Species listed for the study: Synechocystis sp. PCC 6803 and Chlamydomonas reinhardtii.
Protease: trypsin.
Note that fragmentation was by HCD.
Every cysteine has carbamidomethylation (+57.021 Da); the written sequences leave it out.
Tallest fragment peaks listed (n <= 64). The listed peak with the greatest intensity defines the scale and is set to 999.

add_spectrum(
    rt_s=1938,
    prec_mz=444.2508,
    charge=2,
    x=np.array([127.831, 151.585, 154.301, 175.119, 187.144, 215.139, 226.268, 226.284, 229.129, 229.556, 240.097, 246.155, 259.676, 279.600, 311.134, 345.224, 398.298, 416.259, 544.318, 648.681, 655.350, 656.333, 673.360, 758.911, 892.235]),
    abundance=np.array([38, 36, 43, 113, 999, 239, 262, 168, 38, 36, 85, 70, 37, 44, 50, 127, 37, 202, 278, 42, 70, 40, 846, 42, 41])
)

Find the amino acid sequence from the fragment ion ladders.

The neutral mass is 886.487 Da for the 2+ precursor at m/z 444.2508.

The y-ion series, read from the C-terminus, with a start of 19.018 (water plus a proton):
y1 175.119: +156.101 = R
y2 246.155: +71.036 = A
y3 345.224: +99.069 = V
y4 416.259: +71.035 = A
y5 544.318: +128.059 = Q
y6 673.360: +129.042 = E
What remains between the final y ion and the whole peptide (MH+)? 214.13 = perhaps L/I + T (order unknown)

Putting the steps together: <214.13>EQAVAR. This is not a full sequence.

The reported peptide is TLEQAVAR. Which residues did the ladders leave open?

214.13 = TL (calculated 214.132)
The peptide's calculated mass is 886.487 Da.

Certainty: 0.99
Ions assigned: y1 at 175.119; a2 at 187.144; b2 at 215.139; y2-17 at 229.129; y2 at 246.155; y3 at 345.224; y4 at 416.259; y5 at 544.318; y6-18 at 655.350; y6-17 at 656.333; y6 at 673.360